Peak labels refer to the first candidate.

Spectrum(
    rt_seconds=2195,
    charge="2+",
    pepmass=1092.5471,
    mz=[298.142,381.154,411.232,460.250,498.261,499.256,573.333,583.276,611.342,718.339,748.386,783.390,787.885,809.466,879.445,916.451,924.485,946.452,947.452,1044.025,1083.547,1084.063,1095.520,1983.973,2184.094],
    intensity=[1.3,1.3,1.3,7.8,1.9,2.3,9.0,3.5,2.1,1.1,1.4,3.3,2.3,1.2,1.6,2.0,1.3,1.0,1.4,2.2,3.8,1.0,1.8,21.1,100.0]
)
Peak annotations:
2184.094 precursor
1983.973 y19
573.333 y5
460.250 y4
1083.547 precursor-H2O(2+)
583.276 internal-PEAIGD
783.390 b8
611.342 b6
498.261 b5
879.445 y17(2+)
924.485 y8
298.142 internal-PEA
809.466 y7
946.452 b9
Candidates:
1. VTPEAIGDYVAGSN[Deamidated]HVLPTSR: secure, 98%
PTMs: deamidation on N14
Formula: C95H150N26O33
Monoisotopic mass: 2183.0859 Da
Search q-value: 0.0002
Source protein: Histidinol dehydrogenase (hisD, Q9A5V1)
Protein positions: 350-370
Organism: Caulobacter vibrioides
Precursor neutral mass: 2183.080 Da

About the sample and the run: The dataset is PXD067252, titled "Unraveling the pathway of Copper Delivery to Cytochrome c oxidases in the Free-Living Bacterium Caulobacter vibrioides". Sample: Caulobacter vibrioides NA1000. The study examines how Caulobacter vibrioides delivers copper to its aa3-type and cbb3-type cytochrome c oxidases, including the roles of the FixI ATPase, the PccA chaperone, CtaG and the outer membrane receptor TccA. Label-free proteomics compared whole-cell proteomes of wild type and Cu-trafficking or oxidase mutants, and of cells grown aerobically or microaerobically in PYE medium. Proteins were digested with trypsin. Source instrument: timsTOF Pro.